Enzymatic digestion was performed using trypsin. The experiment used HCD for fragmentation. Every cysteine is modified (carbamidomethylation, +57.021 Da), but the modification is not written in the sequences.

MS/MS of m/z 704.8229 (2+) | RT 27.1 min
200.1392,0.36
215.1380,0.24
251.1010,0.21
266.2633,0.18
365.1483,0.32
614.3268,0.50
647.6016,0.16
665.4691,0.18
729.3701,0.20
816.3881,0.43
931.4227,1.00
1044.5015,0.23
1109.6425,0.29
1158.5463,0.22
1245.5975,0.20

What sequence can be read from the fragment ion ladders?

The precursor at m/z 704.8229 with charge 2+ has a neutral mass of 1407.631 Da.

From the C-terminus, the y series, with water plus one proton (19.018) as its origin:
y 614.3268: +595.3090 = a gap of unknown composition
y 729.3701: +115.0433 = D
y 816.3881: +87.0180 = S
y 931.4227: +115.0346 = D
y 1044.5015: +113.0788 = L/I
y 1158.5463: +114.0448 = N
y 1245.5975: +87.0512 = S
Between the last y ion and the whole peptide (MH+): 163.04 = Y

b series | from N-terminus | start H+ (1.007):
b2 251.1010: +250.0937 = possibly S + Y (order not shown)
b3 365.1483: +114.0473 = N

From these steps alone: YSNLDSD[gap 595.3090]. L is written for L/I.

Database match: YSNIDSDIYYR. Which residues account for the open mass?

595.3090 Da is IYYR, whose residues add up to 595.312.
Total: 1407.631 Da calculated, 1407.631 Da from the precursor.

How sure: 99%
Marked peaks:
m/z 251.1010: b2
m/z 365.1483: b3
m/z 614.3268: y4
m/z 729.3701: y5
m/z 816.3881: y6
m/z 931.4227: y7
m/z 1044.5015: y8
m/z 1158.5463: y9
m/z 1245.5975: y10